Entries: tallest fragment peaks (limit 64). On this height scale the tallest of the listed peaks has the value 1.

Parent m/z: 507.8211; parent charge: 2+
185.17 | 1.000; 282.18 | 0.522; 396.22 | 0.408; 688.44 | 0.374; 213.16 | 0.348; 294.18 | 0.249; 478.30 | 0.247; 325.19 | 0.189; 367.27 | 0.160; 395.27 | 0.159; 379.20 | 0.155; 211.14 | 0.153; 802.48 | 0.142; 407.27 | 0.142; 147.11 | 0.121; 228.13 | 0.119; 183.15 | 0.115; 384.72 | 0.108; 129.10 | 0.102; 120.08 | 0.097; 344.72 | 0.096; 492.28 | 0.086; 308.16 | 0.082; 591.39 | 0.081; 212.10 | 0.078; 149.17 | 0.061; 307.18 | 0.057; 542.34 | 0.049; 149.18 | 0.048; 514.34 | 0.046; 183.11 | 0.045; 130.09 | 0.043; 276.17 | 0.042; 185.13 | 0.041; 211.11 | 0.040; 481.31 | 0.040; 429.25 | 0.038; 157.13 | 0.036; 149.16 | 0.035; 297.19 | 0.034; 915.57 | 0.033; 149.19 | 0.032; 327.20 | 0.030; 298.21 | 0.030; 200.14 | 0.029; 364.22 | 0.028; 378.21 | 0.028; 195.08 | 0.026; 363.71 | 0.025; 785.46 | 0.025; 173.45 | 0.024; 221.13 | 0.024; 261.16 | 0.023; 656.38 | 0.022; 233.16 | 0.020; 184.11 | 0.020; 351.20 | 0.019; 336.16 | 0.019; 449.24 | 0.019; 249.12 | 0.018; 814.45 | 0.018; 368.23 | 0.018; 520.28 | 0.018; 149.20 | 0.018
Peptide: VLNPLAIFK (99%)
Error: +0.3 ppm
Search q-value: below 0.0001
Source protein: N-acetyltransferase domain-containing protein (HMPREF0397_0176, D5RAE1)
Position in protein: 286-294
Matched peaks:
185.17 | 1.000 a2; 282.18 | 0.522 internal-PLA; 396.22 | 0.408 internal-NPLA; 688.44 | 0.374 y6; 213.16 | 0.348 b2; 294.18 | 0.249 y2; 478.30 | 0.247 y4; 325.19 | 0.189 internal-LNP; 367.27 | 0.160 unknown; 395.27 | 0.159 internal-PLAI; 379.20 | 0.155 unknown; 211.14 | 0.153 internal-PL; 802.48 | 0.142 y7; 407.27 | 0.142 y3; 147.11 | 0.121 y1; 228.13 | 0.119 internal-LN; 183.15 | 0.115 internal-PL-CO; 384.72 | 0.108 unknown; 129.10 | 0.102 y1-H2O; 120.08 | 0.097 imm(F); 344.72 | 0.096 y6²⁺; 492.28 | 0.086 unknown; 308.16 | 0.082 unknown; 591.39 | 0.081 y5; 212.10 | 0.078 internal-NP; 149.17 | 0.061 unknown; 307.18 | 0.057 unknown; 542.34 | 0.049 internal-PLAIF; 149.18 | 0.048 unknown; 514.34 | 0.046 unknown; 183.11 | 0.045 unknown; 130.09 | 0.043 y1-NH3; 276.17 | 0.042 y2-H2O; 185.13 | 0.041 internal-LA; 211.11 | 0.040 unknown; 481.31 | 0.040 unknown; 429.25 | 0.038 unknown; 157.13 | 0.036 internal-LA-CO; 149.16 | 0.035 unknown; 297.19 | 0.034 unknown; 915.57 | 0.033 y8; 149.19 | 0.032 unknown; 327.20 | 0.030 b3; 298.21 | 0.030 internal-LAI; 200.14 | 0.029 internal-LN-CO; 364.22 | 0.028 unknown; 378.21 | 0.028 unknown; 195.08 | 0.026 unknown; 363.71 | 0.025 unknown; 785.46 | 0.025 y7-NH3; 173.45 | 0.024 unknown; 221.13 | 0.024 unknown; 261.16 | 0.023 internal-IF; 656.38 | 0.022 unknown; 233.16 | 0.020 internal-IF-CO; 184.11 | 0.020 internal-NP-CO; 351.20 | 0.019 unknown; 336.16 | 0.019 unknown; 449.24 | 0.019 unknown; 249.12 | 0.018 unknown; 814.45 | 0.018 unknown; 368.23 | 0.018 unknown; 520.28 | 0.018 unknown; 149.20 | 0.018 unknown

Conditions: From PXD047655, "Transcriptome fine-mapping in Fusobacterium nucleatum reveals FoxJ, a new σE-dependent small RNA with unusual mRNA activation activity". The origin of the sample is Fusobacterium nucleatum subsp. nucleatum ATCC 23726. Recorded for this sample: strain: ATCC 23726; material: cells; genome: NZ_CP028109.1. Digestion enzyme: trypsin. MS/MS on Orbitrap Fusion, fragmentation by HCD.